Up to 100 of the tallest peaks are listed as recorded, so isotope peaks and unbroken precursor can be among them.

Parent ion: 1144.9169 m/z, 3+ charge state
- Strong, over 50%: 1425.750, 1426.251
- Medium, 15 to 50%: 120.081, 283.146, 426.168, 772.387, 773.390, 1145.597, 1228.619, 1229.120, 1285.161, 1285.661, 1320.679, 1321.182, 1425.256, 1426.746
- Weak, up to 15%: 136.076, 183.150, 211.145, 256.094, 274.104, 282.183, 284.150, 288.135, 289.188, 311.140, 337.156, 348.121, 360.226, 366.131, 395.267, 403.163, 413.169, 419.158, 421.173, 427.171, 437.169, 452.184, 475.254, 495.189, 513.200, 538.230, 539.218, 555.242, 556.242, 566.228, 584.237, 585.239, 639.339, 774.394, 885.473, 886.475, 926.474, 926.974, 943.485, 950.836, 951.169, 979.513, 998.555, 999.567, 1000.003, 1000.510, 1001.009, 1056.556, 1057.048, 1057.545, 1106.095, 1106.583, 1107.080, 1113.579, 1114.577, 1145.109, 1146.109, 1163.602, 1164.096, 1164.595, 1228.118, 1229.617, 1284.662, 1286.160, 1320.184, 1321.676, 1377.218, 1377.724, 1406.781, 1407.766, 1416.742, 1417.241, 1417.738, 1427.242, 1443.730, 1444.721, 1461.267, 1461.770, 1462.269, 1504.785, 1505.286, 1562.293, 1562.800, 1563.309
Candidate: FYDSAPLAIEDVLNGRIDAAGMDILPAEDAAAK
Conf.: 99%
Formula: C151H238N38O51S | Bonds covered: 19 of 32 | Protein: Amino acid ABC transporter, periplasmic amino acid-binding protein (DVU_0386, Q72F29) | Residues: 163-195 | Species: Nitratidesulfovibrio vulgaris | Precursor neutral mass: 3431.729 Da | Residues the ladder does not order: F1-Y2, P6-L7, N14-D18, A19-M22, P26-E28, A31-K33
What each peak is: y3 289.188, y4 360.226, y5 475.254, y8 772.387, y9 885.473, y10 998.555, y11 1113.579, y15 1443.730, y20 2+ 1000.003, y21 2+ 1056.556, y22 2+ 1106.095, y23 2+ 1163.602, y24 2+ 1228.118, y25 2+ 1284.662, y26 2+ 1320.184, y28 2+ 1425.256, b2 311.140, b3 426.168, b4 513.200, b5 584.237, y28-NH3 2+ 1416.742, b4-H2O 495.189, b5-H2O 566.228, a2 283.146, a5 556.242, internal PL-CO 183.150, internal PL 211.145, internal DSA-H2O 256.094, internal DSA 274.104, internal APL 282.183, internal YDS-H2O 348.121, internal YDS 366.131, internal PLAI 395.267, internal PAED 413.169, internal YDSA 437.169, internal PAEDAA 555.242, internal PLAIED 639.339, imm F 120.081, imm Y 136.076, a2 iso1 284.150, b3 iso1 427.171, b5 iso1 585.239, y8 iso1 773.390, y8 iso2 774.394, y9 iso1 886.475, y10 iso1 999.567, y20 2+ iso1 1000.510, y20 2+ iso2 1001.009, y11 iso1 1114.577, y23 2+ iso1 1164.096, y23 2+ iso2 1164.595, y25 2+ iso1 1285.161, y25 2+ iso2 1285.661, y25 2+ iso3 1286.160, y28-NH3 2+ iso1 1417.241, y28-NH3 2+ iso2 1417.738, y15 iso1 1444.721

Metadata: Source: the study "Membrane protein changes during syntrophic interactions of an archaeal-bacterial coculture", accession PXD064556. The study covers Nitratidesulfovibrio vulgaris str. Hildenborough and Methanococcus maripaludis S2. Digested with trypsin. The instrument was Orbitrap Exploris 480, and the fragmentation method was HCD.